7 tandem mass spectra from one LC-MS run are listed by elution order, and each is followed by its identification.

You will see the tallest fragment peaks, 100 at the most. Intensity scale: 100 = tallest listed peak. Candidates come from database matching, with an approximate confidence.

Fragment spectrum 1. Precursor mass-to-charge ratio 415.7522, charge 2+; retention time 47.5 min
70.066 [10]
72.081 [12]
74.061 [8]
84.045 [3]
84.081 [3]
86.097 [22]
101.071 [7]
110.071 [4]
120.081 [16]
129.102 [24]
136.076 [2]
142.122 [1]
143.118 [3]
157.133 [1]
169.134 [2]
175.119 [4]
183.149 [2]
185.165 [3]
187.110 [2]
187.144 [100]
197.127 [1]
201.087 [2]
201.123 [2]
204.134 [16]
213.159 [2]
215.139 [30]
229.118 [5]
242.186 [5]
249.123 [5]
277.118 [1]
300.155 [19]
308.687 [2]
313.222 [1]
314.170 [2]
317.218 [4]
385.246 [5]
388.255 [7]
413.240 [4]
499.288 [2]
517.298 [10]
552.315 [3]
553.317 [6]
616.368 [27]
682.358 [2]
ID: TLVEALKG - secure
Peaks accounted for: y(2) = 204.134; y(3) = 317.218; y(4) = 388.255; y(5) = 517.298; y(6) = 616.368; y(6)^2 = 308.687; b(2) = 215.139; y(2)-NH3 = 187.110; y(5)-H2O = 499.288; b(2)-H2O = 197.127; a(1) = 74.061; a(2) = 187.144; int. LV-CO = 185.165; int. EA = 201.087; int. VE-CO = 201.123; int. LV = 213.159; int. VE = 229.118; int. LK = 242.186; int. VEA = 300.155; int. ALK = 313.222; int. EAL = 314.170; int. LVEA = 413.240; imm V = 72.081; imm E-H2O = 84.045; imm K-NH3 = 84.081; imm L/I = 86.097

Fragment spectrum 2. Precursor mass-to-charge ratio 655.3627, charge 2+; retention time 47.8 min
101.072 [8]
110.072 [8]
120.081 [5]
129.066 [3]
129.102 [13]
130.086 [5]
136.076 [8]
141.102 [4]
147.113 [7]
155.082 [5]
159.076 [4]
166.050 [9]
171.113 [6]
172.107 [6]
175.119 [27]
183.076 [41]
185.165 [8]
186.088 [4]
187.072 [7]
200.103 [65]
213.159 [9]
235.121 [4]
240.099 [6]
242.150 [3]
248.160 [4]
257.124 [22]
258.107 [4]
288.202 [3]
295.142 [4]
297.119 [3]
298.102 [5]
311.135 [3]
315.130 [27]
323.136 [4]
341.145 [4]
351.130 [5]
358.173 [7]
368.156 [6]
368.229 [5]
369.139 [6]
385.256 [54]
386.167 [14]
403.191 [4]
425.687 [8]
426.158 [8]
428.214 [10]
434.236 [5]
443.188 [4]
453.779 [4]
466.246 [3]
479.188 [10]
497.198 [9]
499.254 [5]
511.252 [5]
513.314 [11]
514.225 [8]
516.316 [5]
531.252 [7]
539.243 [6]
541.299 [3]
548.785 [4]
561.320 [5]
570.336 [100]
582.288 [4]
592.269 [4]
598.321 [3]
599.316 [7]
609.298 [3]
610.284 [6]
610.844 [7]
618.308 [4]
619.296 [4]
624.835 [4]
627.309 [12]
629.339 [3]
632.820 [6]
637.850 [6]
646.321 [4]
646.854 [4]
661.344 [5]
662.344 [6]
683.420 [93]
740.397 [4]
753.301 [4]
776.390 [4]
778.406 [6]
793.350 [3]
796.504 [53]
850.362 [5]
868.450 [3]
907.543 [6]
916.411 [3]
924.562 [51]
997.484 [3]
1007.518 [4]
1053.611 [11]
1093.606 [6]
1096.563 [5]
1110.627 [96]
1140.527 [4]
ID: AQGEQIIGQPIR - secure
Peaks accounted for: y(1) = 175.119; y(2) = 288.202; y(3) = 385.256; y(4) = 513.314; y(5) = 570.336; y(6) = 683.420; y(7) = 796.504; y(8) = 924.562; y(9) = 1053.611; y(10) = 1110.627; b(2) = 200.103; b(3) = 257.124; b(4) = 386.167; b(5) = 514.225; b(6) = 627.309; b(7) = 740.397; y(3)-NH3 = 368.229; y(8)-NH3 = 907.543; y(10)-NH3 = 1093.606; y(11)-H2O^2 = 610.844; b(2)-NH3 = 183.076; b(3)-NH3 = 240.099; b(4)-H2O = 368.156; b(4)-NH3 = 369.139; b(5)-NH3 = 497.198; b(6)-H2O = 609.298; b(6)-NH3 = 610.284; a(2) = 172.107; a(4) = 358.173; a(6) = 599.316; prec-NH3^2 = 646.854; int. GE-CO = 159.076; int. IG = 171.113; int. QG = 186.088; int. GE = 187.072; int. QI = 242.150; int. EQ = 258.107; int. QGE-H2O = 297.119; int. QGE = 315.130; int. GEQI = 428.214; int. QGEQ = 443.188; imm Q = 101.072

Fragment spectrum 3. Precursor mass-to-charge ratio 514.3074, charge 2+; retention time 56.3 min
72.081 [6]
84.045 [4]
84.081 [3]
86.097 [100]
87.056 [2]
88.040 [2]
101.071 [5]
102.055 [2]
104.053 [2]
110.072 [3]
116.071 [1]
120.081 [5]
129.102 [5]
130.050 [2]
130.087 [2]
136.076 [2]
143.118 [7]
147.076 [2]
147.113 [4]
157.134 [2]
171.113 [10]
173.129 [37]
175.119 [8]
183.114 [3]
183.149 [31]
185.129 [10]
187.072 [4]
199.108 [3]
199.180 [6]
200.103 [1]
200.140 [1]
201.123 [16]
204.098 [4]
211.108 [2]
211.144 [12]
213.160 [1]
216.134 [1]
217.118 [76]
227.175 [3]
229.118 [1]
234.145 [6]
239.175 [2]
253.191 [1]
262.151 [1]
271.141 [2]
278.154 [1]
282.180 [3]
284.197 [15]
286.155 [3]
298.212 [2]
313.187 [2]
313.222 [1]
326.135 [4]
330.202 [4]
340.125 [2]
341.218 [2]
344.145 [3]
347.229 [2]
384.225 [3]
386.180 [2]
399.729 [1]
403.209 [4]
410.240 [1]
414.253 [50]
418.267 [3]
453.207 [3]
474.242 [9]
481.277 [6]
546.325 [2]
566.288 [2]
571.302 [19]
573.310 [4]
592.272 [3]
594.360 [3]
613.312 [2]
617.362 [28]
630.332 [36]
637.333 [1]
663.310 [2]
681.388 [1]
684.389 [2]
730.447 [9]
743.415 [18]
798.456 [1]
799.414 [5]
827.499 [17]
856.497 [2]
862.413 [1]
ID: SIPIAQAISK - probable
Peaks accounted for: y(1) = 147.113; y(2) = 234.145; y(3) = 347.229; y(4) = 418.267; y(5) = 546.325; y(6) = 617.362; y(7) = 730.447; y(8) = 827.499; y(8)^2 = 414.253; b(2) = 201.123; b(7) = 681.388; y(1)-H2O = 129.102; y(1)-NH3 = 130.087; y(2)-H2O = 216.134; y(2)-NH3 = 217.118; y(3)-NH3 = 330.202; b(2)-H2O = 183.114; a(2) = 173.129; int. IA-CO = 157.134; int. IP-CO = 183.149; int. IA = 185.129; int. AQ = 200.103; int. IP = 211.144; int. AQA = 271.141; int. PIA = 282.180; int. IAQ = 313.187; int. IAQA = 384.225; int. PIAQ = 410.240; int. PIAQA = 481.277; int. PIAQAI = 594.360; imm Q-NH3 = 84.045; imm K-NH3 = 84.081; imm L/I = 86.097; imm Q = 101.071
Likely co-fragmented peptide: GLILGVANNR [z=2] - b(2) = 171.113; y(1) = 175.119; b(3) = 284.197; y(4) = 474.242; y(5) = 573.310; y(6) = 630.332; y(7) = 743.415; y(8) = 856.497

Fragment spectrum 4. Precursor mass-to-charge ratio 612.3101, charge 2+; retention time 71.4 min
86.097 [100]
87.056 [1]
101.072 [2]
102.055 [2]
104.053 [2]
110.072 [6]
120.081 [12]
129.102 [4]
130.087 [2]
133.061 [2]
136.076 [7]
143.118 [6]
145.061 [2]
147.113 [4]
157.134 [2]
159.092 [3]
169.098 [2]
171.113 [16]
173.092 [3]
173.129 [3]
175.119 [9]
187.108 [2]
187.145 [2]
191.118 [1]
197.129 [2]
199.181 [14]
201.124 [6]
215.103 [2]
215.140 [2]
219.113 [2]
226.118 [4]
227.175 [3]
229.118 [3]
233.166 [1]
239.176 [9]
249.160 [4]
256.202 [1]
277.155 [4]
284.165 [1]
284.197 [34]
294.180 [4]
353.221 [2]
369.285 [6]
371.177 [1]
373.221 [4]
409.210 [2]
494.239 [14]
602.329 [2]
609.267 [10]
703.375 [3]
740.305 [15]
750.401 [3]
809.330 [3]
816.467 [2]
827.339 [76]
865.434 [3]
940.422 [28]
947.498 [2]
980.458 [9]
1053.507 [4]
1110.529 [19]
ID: IGLISMDSTMR - secure
Peaks accounted for: y(1) = 175.119; y(4) = 494.239; y(5) = 609.267; y(6) = 740.305; y(7) = 827.339; y(8) = 940.422; y(9) = 1053.507; y(10) = 1110.529; b(2) = 171.113; b(3) = 284.197; y(7)-H2O = 809.330; a(2) = 143.118; a(3) = 256.202; int. IS-CO = 173.129; int. LI-CO = 199.181; int. IS = 201.124; int. LI = 227.175; imm L/I = 86.097; imm M = 104.053

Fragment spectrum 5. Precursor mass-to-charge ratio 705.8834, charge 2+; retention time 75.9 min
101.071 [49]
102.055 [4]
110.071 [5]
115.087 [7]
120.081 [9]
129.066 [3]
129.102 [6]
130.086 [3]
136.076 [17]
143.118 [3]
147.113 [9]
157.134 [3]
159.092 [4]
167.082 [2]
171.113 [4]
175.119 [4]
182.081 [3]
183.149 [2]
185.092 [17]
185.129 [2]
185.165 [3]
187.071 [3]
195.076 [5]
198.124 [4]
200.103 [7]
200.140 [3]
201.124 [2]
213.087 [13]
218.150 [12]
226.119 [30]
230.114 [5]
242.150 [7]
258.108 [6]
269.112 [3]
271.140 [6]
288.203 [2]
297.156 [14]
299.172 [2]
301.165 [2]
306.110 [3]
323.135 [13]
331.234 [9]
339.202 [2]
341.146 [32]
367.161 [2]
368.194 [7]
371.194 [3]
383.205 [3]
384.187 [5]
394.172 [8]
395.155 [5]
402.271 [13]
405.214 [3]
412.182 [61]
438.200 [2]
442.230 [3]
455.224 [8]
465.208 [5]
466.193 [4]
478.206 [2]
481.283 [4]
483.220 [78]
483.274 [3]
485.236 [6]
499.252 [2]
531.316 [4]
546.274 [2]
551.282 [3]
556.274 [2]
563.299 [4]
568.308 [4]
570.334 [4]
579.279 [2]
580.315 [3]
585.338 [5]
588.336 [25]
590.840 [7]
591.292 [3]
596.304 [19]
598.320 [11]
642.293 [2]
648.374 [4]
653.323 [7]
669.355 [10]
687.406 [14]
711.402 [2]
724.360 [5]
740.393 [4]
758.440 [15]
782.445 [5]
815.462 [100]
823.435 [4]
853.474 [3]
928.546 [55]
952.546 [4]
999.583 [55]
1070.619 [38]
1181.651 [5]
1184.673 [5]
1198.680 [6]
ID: DPQAAIGAVGEALAK - secure
Peaks accounted for: y(1) = 147.113; y(2) = 218.150; y(3) = 331.234; y(4) = 402.271; y(5) = 531.316; y(6) = 588.336; y(7) = 687.406; y(8) = 758.440; y(9) = 815.462; y(10) = 928.546; y(11) = 999.583; y(12) = 1070.619; y(13) = 1198.680; y(14)^2 = 648.374; b(2) = 213.087; b(3) = 341.146; b(4) = 412.182; b(5) = 483.220; b(6) = 596.304; b(7) = 653.323; b(8) = 724.360; b(9) = 823.435; y(1)-H2O = 129.102; y(1)-NH3 = 130.086; y(2)-H2O = 200.140; y(2)-NH3 = 201.124; y(13)-NH3 = 1181.651; y(13)-H2O^2 = 590.840; b(2)-H2O = 195.076; b(3)-H2O = 323.135; b(4)-H2O = 394.172; b(4)-NH3 = 395.155; b(5)-H2O = 465.208; b(5)-NH3 = 466.193; b(6)-NH3 = 579.279; a(2) = 185.092; a(4) = 384.187; a(5) = 455.224; a(6) = 568.308; int. GA = 129.066; int. IG-CO = 143.118; int. AI-CO = 157.134; int. IG = 171.113; int. AI = 185.129; int. GE = 187.071; int. PQ-CO = 198.124; int. QA = 200.103; int. PQ = 226.119; int. AIG = 242.150; int. GEA = 258.108; int. QAA = 271.140; int. PQA = 297.156; int. PQAA = 368.194; int. GEAL = 371.194; imm Q = 101.071; imm E = 102.055

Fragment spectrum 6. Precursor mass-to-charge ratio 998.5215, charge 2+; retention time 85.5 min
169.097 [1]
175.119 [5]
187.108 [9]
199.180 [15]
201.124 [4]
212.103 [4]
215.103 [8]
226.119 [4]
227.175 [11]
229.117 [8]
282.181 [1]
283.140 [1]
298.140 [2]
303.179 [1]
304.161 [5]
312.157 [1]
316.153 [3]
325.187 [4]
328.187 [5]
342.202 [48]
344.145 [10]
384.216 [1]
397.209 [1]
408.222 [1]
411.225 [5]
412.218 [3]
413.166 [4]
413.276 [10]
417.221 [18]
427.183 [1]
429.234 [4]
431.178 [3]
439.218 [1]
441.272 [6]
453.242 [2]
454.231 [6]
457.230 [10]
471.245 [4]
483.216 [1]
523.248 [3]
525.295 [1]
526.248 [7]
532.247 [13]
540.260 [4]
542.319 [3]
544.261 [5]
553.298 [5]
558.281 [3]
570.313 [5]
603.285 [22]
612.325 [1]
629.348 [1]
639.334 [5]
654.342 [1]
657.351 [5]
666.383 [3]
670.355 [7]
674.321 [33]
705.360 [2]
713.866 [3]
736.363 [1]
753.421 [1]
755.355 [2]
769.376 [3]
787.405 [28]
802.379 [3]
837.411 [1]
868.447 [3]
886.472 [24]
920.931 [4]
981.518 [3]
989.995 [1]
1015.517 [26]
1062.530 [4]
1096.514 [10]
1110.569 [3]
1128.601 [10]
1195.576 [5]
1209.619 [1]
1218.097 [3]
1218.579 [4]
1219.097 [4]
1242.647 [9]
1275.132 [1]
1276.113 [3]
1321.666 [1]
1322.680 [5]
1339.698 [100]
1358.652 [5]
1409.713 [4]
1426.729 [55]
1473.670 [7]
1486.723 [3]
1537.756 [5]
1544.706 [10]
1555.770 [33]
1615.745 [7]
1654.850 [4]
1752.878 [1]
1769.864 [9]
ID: ILDVESPNLEVLAADNQR - secure
Peaks accounted for: y(1) = 175.119; y(2) = 303.179; y(3) = 417.221; y(4) = 532.247; y(5) = 603.285; y(6) = 674.321; y(7) = 787.405; y(8) = 886.472; y(9) = 1015.517; y(10) = 1128.601; y(11) = 1242.647; y(12) = 1339.698; y(12)^2 = 670.355; y(13) = 1426.729; y(13)^2 = 713.866; y(14) = 1555.770; y(15) = 1654.850; y(16) = 1769.864; b(2) = 227.175; b(3) = 342.202; b(4) = 441.272; b(5) = 570.313; b(6) = 657.351; b(8) = 868.447; b(9) = 981.518; b(10) = 1110.569; y(12)-NH3 = 1322.680; y(13)-NH3 = 1409.713; y(13)-NH3^2 = 705.360; y(14)-H2O = 1537.756; b(6)-H2O = 639.334; a(2) = 199.180; a(4) = 413.276; a(5) = 542.319; a(6) = 629.348; int. DV-CO = 187.108; int. LD-CO = 201.124; int. PN = 212.103; int. DV = 215.103; int. LD = 229.117; int. VES-H2O = 298.140; int. VES = 316.153; int. PNL = 325.187; int. LDV = 328.187; int. DVE = 344.145; int. SPNL = 412.218; int. DVES = 431.178; int. PNLE = 454.231; int. LDVE = 457.230; int. PNLEV = 553.298; int. PNLEVL = 666.383

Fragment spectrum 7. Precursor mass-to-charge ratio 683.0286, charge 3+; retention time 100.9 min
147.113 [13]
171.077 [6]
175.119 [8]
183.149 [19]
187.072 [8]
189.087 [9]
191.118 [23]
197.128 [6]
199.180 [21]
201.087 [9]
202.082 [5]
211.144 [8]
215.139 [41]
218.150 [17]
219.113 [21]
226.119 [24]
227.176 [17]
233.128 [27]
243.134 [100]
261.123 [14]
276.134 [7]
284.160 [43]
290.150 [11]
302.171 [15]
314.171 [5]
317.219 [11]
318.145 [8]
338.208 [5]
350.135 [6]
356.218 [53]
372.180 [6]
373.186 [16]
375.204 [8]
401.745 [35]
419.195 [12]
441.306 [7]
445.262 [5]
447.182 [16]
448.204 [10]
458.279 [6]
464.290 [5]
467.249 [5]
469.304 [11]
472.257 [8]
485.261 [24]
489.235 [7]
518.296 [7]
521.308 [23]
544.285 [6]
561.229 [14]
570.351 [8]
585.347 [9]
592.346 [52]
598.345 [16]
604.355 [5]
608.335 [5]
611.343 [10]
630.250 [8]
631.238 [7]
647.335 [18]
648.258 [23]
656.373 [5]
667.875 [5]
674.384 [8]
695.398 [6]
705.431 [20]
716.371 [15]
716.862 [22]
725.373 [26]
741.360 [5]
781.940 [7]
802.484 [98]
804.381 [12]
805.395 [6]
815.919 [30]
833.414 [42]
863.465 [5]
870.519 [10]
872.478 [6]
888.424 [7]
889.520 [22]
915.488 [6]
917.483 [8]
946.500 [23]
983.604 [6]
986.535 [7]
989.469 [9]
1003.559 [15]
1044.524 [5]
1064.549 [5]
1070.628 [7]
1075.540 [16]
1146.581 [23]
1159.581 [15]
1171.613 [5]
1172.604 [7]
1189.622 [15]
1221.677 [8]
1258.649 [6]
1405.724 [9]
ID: IELLEPYGENSPIAGFVAK - secure
Peaks accounted for: y(1) = 147.113; y(2) = 218.150; y(3) = 317.219; y(4) = 464.290; y(5) = 521.308; y(6) = 592.346; y(7) = 705.431; y(8) = 802.484; y(8)^2 = 401.745; y(9) = 889.520; y(9)^2 = 445.262; y(10) = 1003.559; y(12) = 1189.622; y(14)^2 = 725.373; b(2) = 243.134; b(3) = 356.218; b(4) = 469.304; b(5) = 598.345; b(6) = 695.398; b(8) = 915.488; b(9) = 1044.524; y(10)-NH3 = 986.535; y(12)-H2O = 1171.613; y(12)-NH3 = 1172.604; y(14)-H2O^2 = 716.371; y(14)-NH3^2 = 716.862; b(3)-H2O = 338.208; a(2) = 215.139; a(4) = 441.306; a(5) = 570.351; int. PI-CO = 183.149; int. GE = 187.072; int. LL-CO = 199.180; int. NS = 202.082; int. PI = 211.144; int. LL = 227.176; int. PY-CO = 233.128; int. PY = 261.123; int. AGF = 276.134; int. PYG = 318.145; int. YGE = 350.135; int. AGFV = 375.204; int. ELLE = 485.261; int. PYGEN = 561.229

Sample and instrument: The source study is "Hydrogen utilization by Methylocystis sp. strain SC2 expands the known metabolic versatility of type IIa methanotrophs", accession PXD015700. organism=Methylocystis hydrogenophila. Cleaved with trypsin. Run on Q Exactive.